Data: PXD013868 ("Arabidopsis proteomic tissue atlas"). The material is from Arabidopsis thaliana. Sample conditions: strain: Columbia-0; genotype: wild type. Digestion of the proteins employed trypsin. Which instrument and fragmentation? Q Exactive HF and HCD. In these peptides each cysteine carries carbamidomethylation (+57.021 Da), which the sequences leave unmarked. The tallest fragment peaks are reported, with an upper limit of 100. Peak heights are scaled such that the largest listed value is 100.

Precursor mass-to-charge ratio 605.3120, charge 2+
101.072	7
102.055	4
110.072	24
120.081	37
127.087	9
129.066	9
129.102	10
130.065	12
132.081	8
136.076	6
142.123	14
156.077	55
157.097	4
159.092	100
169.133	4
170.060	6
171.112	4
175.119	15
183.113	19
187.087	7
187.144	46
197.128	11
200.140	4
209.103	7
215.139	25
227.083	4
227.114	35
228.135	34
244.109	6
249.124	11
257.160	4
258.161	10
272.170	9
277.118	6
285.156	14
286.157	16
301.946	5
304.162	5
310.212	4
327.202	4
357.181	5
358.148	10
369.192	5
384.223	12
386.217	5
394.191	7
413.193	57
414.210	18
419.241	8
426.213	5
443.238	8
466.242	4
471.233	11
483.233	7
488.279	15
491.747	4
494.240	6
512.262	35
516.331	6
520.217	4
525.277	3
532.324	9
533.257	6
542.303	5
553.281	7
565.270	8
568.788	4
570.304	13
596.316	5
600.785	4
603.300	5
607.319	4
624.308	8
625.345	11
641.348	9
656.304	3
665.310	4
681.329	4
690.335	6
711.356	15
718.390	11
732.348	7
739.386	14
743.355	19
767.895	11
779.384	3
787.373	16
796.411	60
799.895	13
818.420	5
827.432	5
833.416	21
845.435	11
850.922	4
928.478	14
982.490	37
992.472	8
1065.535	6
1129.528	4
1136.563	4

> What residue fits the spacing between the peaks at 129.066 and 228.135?
Taking the difference yields 99.069, in agreement with valine (V), residue mass 99.068.

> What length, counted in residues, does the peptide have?
11 amino acid residues.

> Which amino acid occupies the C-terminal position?
H = histidine.

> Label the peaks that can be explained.
156.077 (y1 +H); 227.114 (y2 +A); 413.193 (y3 +W); 512.262 (y4 +V); 625.345 (y5 +I); 739.386 (y6 +N); 796.411 (y7 +G); 982.490 (y8 +W); 491.747 (y8++); 129.066 (b2 +GA); 228.135 (b3 +V); 414.210 (b4 +W); 471.233 (b5 +G); 209.103 (y2-H2O); 779.384 (y7-NH3); 483.233 (y8-NH3++); 681.329 (b7-NH3); 101.072 (a2); 200.140 (a3); 386.217 (a4); 443.238 (a5); 171.112 (internal AV); 244.109 (internal WG); 258.161 (internal VW-CO); 285.156 (internal GNI); 286.157 (internal VW); 327.202 (internal NIV); 358.148 (internal WGN); 384.223 (internal GNIV); 110.072 (immonium H); 159.092 (immonium W)

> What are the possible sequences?
GAVWGNIVWAH (confidence 99%)